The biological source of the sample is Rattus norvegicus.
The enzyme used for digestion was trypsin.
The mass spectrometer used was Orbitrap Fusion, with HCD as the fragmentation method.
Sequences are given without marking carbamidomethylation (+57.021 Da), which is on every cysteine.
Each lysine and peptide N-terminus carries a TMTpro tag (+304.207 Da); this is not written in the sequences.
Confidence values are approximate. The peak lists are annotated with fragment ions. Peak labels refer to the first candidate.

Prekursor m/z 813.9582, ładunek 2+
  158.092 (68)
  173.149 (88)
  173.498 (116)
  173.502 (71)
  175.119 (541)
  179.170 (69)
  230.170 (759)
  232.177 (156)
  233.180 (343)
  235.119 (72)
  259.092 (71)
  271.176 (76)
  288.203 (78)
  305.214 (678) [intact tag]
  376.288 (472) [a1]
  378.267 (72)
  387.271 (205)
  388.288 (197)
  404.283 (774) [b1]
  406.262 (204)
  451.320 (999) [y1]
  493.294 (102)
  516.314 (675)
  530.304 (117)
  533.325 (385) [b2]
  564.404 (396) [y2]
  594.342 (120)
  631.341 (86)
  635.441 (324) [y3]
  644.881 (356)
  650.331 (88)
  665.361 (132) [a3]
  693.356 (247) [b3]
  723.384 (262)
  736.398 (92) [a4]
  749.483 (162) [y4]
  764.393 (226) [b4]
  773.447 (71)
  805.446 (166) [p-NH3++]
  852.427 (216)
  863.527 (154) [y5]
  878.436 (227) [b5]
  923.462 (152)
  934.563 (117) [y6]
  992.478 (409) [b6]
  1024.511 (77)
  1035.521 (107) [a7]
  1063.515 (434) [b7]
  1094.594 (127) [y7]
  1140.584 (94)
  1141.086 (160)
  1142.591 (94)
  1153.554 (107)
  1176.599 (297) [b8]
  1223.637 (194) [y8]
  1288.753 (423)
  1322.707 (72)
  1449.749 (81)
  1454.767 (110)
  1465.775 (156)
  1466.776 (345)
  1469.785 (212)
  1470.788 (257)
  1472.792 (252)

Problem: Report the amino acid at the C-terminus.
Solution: Residue: lysine (K).

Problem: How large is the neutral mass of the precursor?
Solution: A neutral mass of 1625.902 Da follows from (m/z − 1.00728) × 2.

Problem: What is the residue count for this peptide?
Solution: Residue count: 9.

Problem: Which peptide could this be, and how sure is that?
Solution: VECANNALK, almost certain
Likely interfering peptide: TSTEEATEPQKDEVLR, 3+, precursor 814.44. Ions: y1 175.119, y2 288.203, y3 387.271, b2 493.294, y4 516.314, b3 594.342, y5 631.341, b4 723.384, b5 852.427, b6 923.462, b7 1024.511, b8 1153.554, y8 1288.753